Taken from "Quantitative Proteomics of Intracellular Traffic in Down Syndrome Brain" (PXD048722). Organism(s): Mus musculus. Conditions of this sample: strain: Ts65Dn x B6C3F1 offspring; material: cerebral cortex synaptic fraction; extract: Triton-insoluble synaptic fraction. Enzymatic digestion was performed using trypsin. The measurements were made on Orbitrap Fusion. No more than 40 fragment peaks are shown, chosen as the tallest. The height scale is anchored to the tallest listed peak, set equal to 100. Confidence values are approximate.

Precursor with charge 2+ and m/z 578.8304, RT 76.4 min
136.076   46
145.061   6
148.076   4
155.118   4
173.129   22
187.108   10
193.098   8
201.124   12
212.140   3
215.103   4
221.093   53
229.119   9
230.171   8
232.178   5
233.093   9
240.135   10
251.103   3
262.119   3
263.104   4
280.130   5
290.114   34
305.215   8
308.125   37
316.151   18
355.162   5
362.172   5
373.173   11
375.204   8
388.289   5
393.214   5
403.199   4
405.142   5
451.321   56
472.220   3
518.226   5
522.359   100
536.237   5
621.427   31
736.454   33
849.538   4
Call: YGSLDVAK[TMTpro] - 99%
Chemical formula: C46[13C]7H86N10[15N]2O16
Precursor mass error: +0.2 ppm
Intensity explained: 85%
Cleavages seen: 6 of 7
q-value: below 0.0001
Organism: Mus musculus
Measured neutral mass: 1155.646 Da
Peak labels: 136.076 is Imm-Y, 145.061 is internal GS, 173.129 is internal SL-CO, 187.108 is internal DV-CO, 193.098 is a(2), 201.124 is internal SL, 215.103 is internal DV, 221.093 is b(2), 229.119 is internal LD, 280.130 is a(3), 290.114 is b(3)-H2O, 305.215 is intact tag, 308.125 is b(3), 316.151 is internal SLD, 373.173 is internal GSLD, 403.199 is b(4)-H2O, 451.321 is y(1), 518.226 is b(5)-H2O, 522.359 is y(2), 536.237 is b(5), 621.427 is y(3), 736.454 is y(4), 849.538 is y(5)